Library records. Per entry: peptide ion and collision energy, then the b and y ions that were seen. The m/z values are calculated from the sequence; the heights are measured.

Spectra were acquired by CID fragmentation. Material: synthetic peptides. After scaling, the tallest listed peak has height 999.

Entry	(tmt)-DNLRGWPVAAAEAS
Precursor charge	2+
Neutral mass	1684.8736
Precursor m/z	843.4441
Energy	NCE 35
m/z | intensité | attribution
345.197 | 40 | b1
459.240 | 10 | b2
534.793 | 30 | b7++
572.324 | 10 | b3
584.327 | 80 | b8++
619.846 | 160 | b9++
655.364 | 250 | b10++
690.883 | 250 | b11++
715.362 | 30 | y8
728.425 | 50 | b4
755.404 | 999 | b12++
785.447 | 20 | b5
790.923 | 629 | b13++
971.526 | 130 | b6
1114.564 | 10 | y11
1167.647 | 50 | b8
1227.648 | 10 | y12
1238.684 | 40 | b9
1309.721 | 30 | b10
1341.691 | 50 | y13
1380.759 | 20 | b11

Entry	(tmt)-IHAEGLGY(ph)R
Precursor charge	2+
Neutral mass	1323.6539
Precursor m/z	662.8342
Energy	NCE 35
m/z | intensité | attribution
343.254 | 539 | b1
369.211 | 40 | b5++
418.149 | 180 | y2
425.753 | 10 | b6++
454.264 | 100 | b7++
475.170 | 120 | y3
480.313 | 330 | b2
491.711 | 70 | y8++
551.350 | 240 | b3
575.778 | 120 | b8++
588.254 | 80 | y4
645.276 | 999 | y5
680.393 | 599 | b4
737.414 | 110 | b5
774.318 | 90 | y6
845.355 | 420 | y7
850.498 | 160 | b6
907.520 | 60 | b7
982.414 | 749 | y8
1150.550 | 130 | b8

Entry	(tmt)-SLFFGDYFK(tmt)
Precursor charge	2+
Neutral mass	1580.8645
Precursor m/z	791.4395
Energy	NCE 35
m/z | intensité | attribution
317.202 | 120 | b1
376.276 | 160 | y1
401.221 | 10 | y4++
430.286 | 180 | b2
523.344 | 120 | y2
576.800 | 20 | y7++
577.355 | 320 | b3
686.407 | 999 | y3
724.423 | 240 | b4
781.445 | 70 | b5
801.434 | 50 | y4
858.456 | 340 | y5
896.472 | 969 | b6
1005.524 | 400 | y6
1059.535 | 110 | b7
1152.593 | 270 | y7
1206.603 | 100 | b8
1265.677 | 130 | y8

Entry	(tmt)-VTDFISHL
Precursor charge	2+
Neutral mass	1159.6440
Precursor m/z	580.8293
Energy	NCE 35
m/z | intensité | attribution
269.161 | 290 | y2
329.239 | 40 | b1
356.193 | 270 | y3
430.286 | 20 | b2
469.277 | 30 | y4
515.282 | 529 | b7++
545.313 | 609 | b3
616.345 | 310 | y5
692.382 | 290 | b4
805.466 | 769 | b5
832.420 | 50 | y7
892.498 | 999 | b6
1029.557 | 20 | b7

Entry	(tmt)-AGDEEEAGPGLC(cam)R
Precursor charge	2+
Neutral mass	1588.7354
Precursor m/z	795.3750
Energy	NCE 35
m/z | intensité | attribution
301.207 | 90 | b1
330.168 | 10 | y6++
335.150 | 30 | y2
358.229 | 70 | b2
448.234 | 20 | y3
473.256 | 999 | b3
505.255 | 20 | y4
602.298 | 360 | b4
659.329 | 210 | y6
730.366 | 629 | y7
731.341 | 519 | b5
859.409 | 340 | y8
860.383 | 779 | b6
931.421 | 370 | b7
988.452 | 619 | y9
1085.495 | 10 | b9
1117.494 | 909 | y10
1142.516 | 140 | b10
1232.521 | 50 | y11
1255.600 | 130 | b11
1289.543 | 210 | y12
1415.631 | 110 | b12

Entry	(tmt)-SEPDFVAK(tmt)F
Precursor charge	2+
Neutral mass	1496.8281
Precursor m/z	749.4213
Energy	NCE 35
m/z | intensité | attribution
317.202 | 170 | b1
446.245 | 659 | b2
523.344 | 200 | y2
543.298 | 20 | b3
594.381 | 290 | y3
658.325 | 919 | b4
666.882 | 969 | b8++
693.450 | 140 | y4
805.393 | 140 | b5
840.518 | 889 | y5
904.461 | 170 | b6
955.545 | 40 | y6
975.498 | 130 | b7
1052.598 | 999 | y7
1181.640 | 90 | y8

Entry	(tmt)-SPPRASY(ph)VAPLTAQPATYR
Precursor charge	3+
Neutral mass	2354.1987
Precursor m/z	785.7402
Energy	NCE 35
m/z | intensité | attribution
317.202 | 110 | b1
334.208 | 180 | b4++
338.182 | 30 | y2
369.727 | 90 | b5++
413.243 | 70 | b6++
414.255 | 10 | b2
439.230 | 20 | y3
510.267 | 20 | y4
511.308 | 40 | b3
534.758 | 150 | b7++
559.304 | 90 | y10++
584.292 | 310 | b8++
594.822 | 30 | y11++
607.320 | 480 | y5
619.810 | 999 | b9++
667.409 | 20 | b4
668.337 | 60 | b10++
724.879 | 260 | b11++
735.378 | 170 | y6
738.446 | 50 | b5
765.871 | 50 | y13++
775.402 | 20 | b12++
806.416 | 180 | y7
810.921 | 70 | b13++
825.478 | 20 | b6
874.950 | 380 | b14++
907.463 | 290 | y8
922.956 | 40 | y16++
923.477 | 60 | b15++
958.995 | 40 | b16++
971.483 | 80 | y17++
1020.547 | 380 | y9
1068.508 | 10 | b7
1091.051 | 40 | b18++
1117.600 | 579 | y10
1167.576 | 50 | b8
1188.637 | 130 | y11
1238.613 | 150 | b9
1287.706 | 40 | y12
1617.767 | 30 | y14
1688.804 | 30 | y15

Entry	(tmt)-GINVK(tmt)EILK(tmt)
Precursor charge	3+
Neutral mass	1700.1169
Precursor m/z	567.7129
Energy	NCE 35
m/z | intensité | attribution
188.642 | 40 | y1++
287.192 | 130 | b1
376.276 | 430 | y1
400.276 | 120 | b2
485.826 | 350 | b5++
489.360 | 559 | y2
514.319 | 210 | b3
544.876 | 300 | y5++
550.347 | 999 | b6++
594.410 | 230 | y6++
602.444 | 450 | y3
606.889 | 729 | b7++
613.387 | 150 | b4
651.431 | 440 | y7++
663.431 | 609 | b8++
707.974 | 190 | y8++
731.486 | 280 | y4
970.645 | 10 | b5
1088.744 | 30 | y5
1099.688 | 20 | b6
1187.813 | 20 | y6
1212.772 | 30 | b7
1325.856 | 10 | b8

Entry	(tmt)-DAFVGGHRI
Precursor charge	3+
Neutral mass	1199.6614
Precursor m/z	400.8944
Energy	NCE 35
m/z | intensité | attribution
213.135 | 110 | y3++
241.645 | 90 | y4++
270.156 | 470 | y5++
288.203 | 40 | y2
319.690 | 240 | y6++
345.197 | 20 | b1
416.234 | 160 | b2
425.262 | 90 | y3
428.743 | 20 | y8++
457.240 | 20 | b7++
482.283 | 180 | y4
535.291 | 40 | b8++
539.305 | 999 | y5
563.303 | 959 | b3
638.373 | 60 | y6
662.371 | 170 | b4
719.393 | 20 | b5
776.414 | 10 | b6

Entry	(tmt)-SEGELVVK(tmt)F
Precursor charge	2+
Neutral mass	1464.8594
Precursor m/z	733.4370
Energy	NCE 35
m/z | intensité | attribution
317.202 | 80 | b1
417.786 | 70 | y5++
446.245 | 220 | b2
503.266 | 60 | b3
523.344 | 360 | y2
622.413 | 390 | y3
632.309 | 400 | b4
650.897 | 999 | b8++
721.481 | 190 | y4
745.393 | 290 | b5
834.565 | 250 | y5
844.461 | 450 | b6
943.530 | 310 | b7
963.608 | 50 | y6
1020.629 | 320 | y7
1149.672 | 90 | y8

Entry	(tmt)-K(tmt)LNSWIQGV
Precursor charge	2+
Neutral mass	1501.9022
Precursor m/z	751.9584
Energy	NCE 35
m/z | intensité | attribution
303.166 | 20 | y3
451.297 | 50 | b4++
544.337 | 260 | b5++
587.428 | 60 | b1
600.879 | 539 | b6++
664.908 | 999 | b7++
693.419 | 220 | b8++
700.512 | 20 | b2
814.555 | 30 | b3
901.587 | 30 | b4
1087.666 | 80 | b5
1200.750 | 160 | b6

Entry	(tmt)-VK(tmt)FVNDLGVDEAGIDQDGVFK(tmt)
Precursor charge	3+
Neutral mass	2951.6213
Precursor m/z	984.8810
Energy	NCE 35
m/z | intensité | attribution
329.239 | 30 | b1
343.752 | 20 | b2++
376.276 | 200 | y1
417.286 | 30 | b3++
466.820 | 60 | b4++
523.344 | 659 | y2
581.355 | 979 | b6++
604.330 | 20 | y9++
622.413 | 90 | y3
637.897 | 320 | b7++
639.848 | 40 | y10++
666.408 | 549 | b8++
679.434 | 839 | y4
686.497 | 50 | b2
704.370 | 20 | y11++
715.942 | 589 | b9++
761.883 | 10 | y12++
773.456 | 999 | b10++
794.461 | 360 | y5
811.417 | 10 | y13++
833.565 | 40 | b3
837.977 | 559 | b11++
839.928 | 30 | y14++
873.496 | 539 | b12++
896.470 | 20 | y15++
902.006 | 719 | b13++
922.520 | 400 | y6
932.633 | 110 | b4
953.983 | 40 | y16++
958.548 | 460 | b14++
1016.062 | 869 | b15++
1037.547 | 849 | y7
1046.676 | 50 | b5
1080.091 | 340 | b16++
1137.604 | 919 | b17++
1150.631 | 150 | y8
1161.703 | 170 | b6
1166.115 | 220 | b18++
1207.652 | 619 | y9
1215.650 | 729 | b19++
1274.787 | 120 | b7
1278.689 | 240 | y10
1289.184 | 340 | b20++
1312.702 | 60 | y20++
1331.809 | 70 | b8
1407.732 | 190 | y11
1430.877 | 130 | b9
1522.759 | 160 | y12
1545.904 | 90 | b10
1674.947 | 60 | b11
1678.849 | 50 | y14
1745.984 | 60 | b12
1791.933 | 80 | y15
1803.005 | 20 | b13

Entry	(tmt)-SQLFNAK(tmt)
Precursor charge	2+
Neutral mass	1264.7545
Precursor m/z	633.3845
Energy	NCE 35
m/z | intensité | attribution
317.202 | 240 | b1
376.276 | 919 | y1
445.261 | 579 | b2
447.313 | 340 | y2
475.287 | 60 | y6++
558.345 | 979 | b3
561.356 | 569 | y3
705.413 | 440 | b4
708.424 | 999 | y4
819.456 | 350 | b5
821.508 | 519 | y5
890.493 | 370 | b6
949.567 | 290 | y6

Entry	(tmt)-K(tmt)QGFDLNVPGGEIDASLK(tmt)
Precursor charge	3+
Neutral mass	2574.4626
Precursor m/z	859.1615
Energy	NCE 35
m/z | intensité | attribution
358.247 | 20 | b2++
376.276 | 110 | y1
460.292 | 20 | b4++
489.360 | 50 | y2
517.805 | 310 | b5++
574.347 | 70 | b6++
576.392 | 100 | y3
587.428 | 20 | b1
608.343 | 210 | y10++
631.369 | 619 | b7++
647.429 | 180 | y4
657.877 | 50 | y11++
680.903 | 999 | b8++
714.898 | 10 | y12++
715.487 | 10 | b2
729.429 | 30 | b9++
757.940 | 20 | b10++
762.456 | 160 | y5
772.508 | 10 | b3
786.451 | 20 | b11++
828.954 | 30 | y14++
875.540 | 90 | y6
907.514 | 80 | b13++
919.577 | 10 | b4
965.028 | 170 | b14++
995.028 | 10 | y17++
1000.546 | 40 | b15++
1004.583 | 30 | y7
1034.604 | 50 | b5
1044.062 | 30 | b16++
1061.604 | 40 | y8
1100.604 | 30 | b17++
1118.625 | 60 | y9
1147.688 | 20 | b6
1215.678 | 619 | y10
1261.730 | 70 | b7
1314.747 | 20 | y11
1360.799 | 230 | b8
1428.790 | 10 | y12
1541.874 | 30 | y13